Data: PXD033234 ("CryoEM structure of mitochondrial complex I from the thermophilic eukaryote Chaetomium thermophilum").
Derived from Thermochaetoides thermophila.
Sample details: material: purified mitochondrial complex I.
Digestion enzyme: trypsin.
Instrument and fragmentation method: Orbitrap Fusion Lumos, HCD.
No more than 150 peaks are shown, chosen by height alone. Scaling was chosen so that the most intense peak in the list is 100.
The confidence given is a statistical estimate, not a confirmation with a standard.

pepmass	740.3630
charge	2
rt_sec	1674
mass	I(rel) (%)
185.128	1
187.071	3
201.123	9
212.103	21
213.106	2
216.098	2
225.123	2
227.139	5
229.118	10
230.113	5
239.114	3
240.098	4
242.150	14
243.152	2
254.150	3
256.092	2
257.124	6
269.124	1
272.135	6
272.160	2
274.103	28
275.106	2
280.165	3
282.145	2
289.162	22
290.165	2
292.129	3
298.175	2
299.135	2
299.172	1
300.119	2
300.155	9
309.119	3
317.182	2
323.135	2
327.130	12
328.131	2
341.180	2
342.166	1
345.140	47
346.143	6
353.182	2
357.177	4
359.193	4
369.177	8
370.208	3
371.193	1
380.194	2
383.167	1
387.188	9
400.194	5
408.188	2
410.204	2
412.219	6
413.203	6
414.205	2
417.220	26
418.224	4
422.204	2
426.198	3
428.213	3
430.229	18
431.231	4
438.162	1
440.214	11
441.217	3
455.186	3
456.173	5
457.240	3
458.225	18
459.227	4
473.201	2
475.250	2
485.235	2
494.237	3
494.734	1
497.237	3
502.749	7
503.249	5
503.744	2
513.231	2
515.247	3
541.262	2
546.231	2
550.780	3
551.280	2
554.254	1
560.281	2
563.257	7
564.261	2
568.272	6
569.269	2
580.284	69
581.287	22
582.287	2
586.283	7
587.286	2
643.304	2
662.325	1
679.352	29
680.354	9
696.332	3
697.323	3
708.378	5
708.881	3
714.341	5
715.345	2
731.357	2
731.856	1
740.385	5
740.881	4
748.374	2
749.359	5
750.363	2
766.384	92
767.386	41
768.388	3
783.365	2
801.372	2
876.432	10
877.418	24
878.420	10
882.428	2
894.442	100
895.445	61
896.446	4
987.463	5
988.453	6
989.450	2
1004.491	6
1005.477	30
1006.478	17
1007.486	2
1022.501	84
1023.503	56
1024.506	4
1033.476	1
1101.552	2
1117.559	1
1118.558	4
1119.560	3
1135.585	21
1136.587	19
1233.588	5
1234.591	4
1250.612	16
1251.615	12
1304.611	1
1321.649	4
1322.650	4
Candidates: {"ASADLQQSVYQNR": "99%"}
Formula: C61H98N20O23; Calculated mass: 1478.7114 Da; Precursor error: +0.1 ppm; Share of listed intensity explained: 88%; Bonds covered: 10 of 12; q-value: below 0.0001; Taxon: Chaetomium thermophilum; Order not fixed by the main ion series: A1-S2, N12-R13
Peak labels: 894.442 [y7], 766.384 [y6], 1022.501 [y8], 580.284 [y4], 895.445 [y7 M+1], 1023.503 [y8 M+1], 345.140 [b4], 767.386 [y6 M+1], 1005.477 [y8-17], 679.352 [y5], 274.103 [int SAD], 417.220 [y3], 877.418 [y7-17], 581.287 [y4 M+1], 289.162 [y2], 1135.585 [y9], 212.103 [b3-18], 1136.587 [y9 M+1], 430.229 [a5], 458.225 [b5], 1006.478 [y8-17 M+1], 1250.612 [y10], 242.150 [int LQ], 1251.615 [y10 M+1], 327.130 [b4-18], 440.214 [b5-18], 878.420 [y7-17 M+1], 229.118 [int DL], 876.432 [y7-18], 680.354 [y5 M+1], 201.123 [int DL-28], 300.155 [int ADL], 387.188 [int SADL], 563.257 [y4-17], 502.749 [y8-18(2+)], 586.283 [b6], 257.124 [int QQ], 1004.491 [y8-18], 346.143 [b4 M+1], 272.135 [y2-17], 568.272 [b6-18], 749.359 [y6-17], 503.249 [y8-18(2+) M+1], 1233.588 [y10-17], 230.113 [b3], 400.194 [y3-17], 714.341 [b7], 418.224 [y3 M+1], 1118.558 [y9-17], 896.446 [y7 M+2], 357.177 [int DLQ], 1321.649 [y11], 1024.506 [y8 M+2], 1234.591 [y10-17 M+1], 1322.650 [y11 M+1], 459.227 [b5 M+1], 431.231 [a5 M+1], 428.213 [int ADLQ], 292.129 [int YQ], 187.071 [int AD], 696.332 [b7-18], 370.208 [int LQQ], 441.217 [b5-18 M+1], 1119.560 [y9-17 M+1], 457.240 [int LQQS], 768.388 [y6 M+2], 801.372 [b8], 564.261 [y4-17 M+1], 587.286 [b6 M+1], 485.235 [int DLQQ], 882.428 [b9-18], 1007.486 [y8-17 M+2], 750.363 [y6-17 M+1], 290.165 [y2 M+1], 216.098 [int QS], 748.374 [y6-18], 715.345 [b7 M+1], 275.106 [int SAD M+1], 582.287 [y4 M+2], 783.365 [b8-18], 213.106 [b3-18 M+1], 256.092 [int SAD-18], 243.152 [int LQ M+1], 328.131 [b4-18 M+1], 731.357 [precursor-18(2+)], 1304.611 [y11-17], 662.325 [y5-17], 731.856 [precursor-18(2+) M+1]